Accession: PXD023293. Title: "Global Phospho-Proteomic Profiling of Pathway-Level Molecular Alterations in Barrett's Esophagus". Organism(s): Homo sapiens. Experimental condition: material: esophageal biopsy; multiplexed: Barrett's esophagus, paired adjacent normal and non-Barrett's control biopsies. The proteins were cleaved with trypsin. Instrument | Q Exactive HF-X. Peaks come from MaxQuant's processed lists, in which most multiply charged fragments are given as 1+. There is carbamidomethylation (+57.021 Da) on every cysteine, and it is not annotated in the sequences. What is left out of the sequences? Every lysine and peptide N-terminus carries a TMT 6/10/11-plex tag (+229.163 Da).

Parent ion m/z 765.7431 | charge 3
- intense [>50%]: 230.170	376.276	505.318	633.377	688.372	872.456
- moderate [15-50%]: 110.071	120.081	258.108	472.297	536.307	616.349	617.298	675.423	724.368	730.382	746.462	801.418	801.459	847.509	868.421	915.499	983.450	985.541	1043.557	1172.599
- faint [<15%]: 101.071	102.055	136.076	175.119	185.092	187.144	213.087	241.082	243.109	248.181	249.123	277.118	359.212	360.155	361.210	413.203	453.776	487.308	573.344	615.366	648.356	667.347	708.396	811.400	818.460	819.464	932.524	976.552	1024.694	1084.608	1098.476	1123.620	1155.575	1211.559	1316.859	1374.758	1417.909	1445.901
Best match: ELTDLNQEFETLQEK
Confidence: near certain, 99%
Elemental formula: C95[13C]8H165N21[15N]2O35 | Monoisotopic mass: 2294.2048 Da | Share of listed intensity explained: 60% | Cleavages seen: 14 of 14 | Neutral mass: 2294.207 Da
Identified fragments: {"101.071": "immonium Q", "102.055": "immonium E", "120.081": "immonium F", "230.170": "whole tag", "243.109": "internal NQ", "249.123": "internal EF-CO", "258.108": "internal QE", "277.118": "internal EF", "359.212": "b1", "376.276": "y1", "472.297": "b2", "487.308": "y2-H2O", "505.318": "y2", "573.344": "b3", "615.366": "y3-H2O", "616.349": "y3-NH3", "633.377": "y3", "688.372": "b4", "746.462": "y4", "801.459": "b5", "847.509": "y5", "915.499": "b6", "976.552": "y6", "1043.557": "b7", "1123.620": "y7", "1155.575": "b8-NH3", "1172.599": "b8"}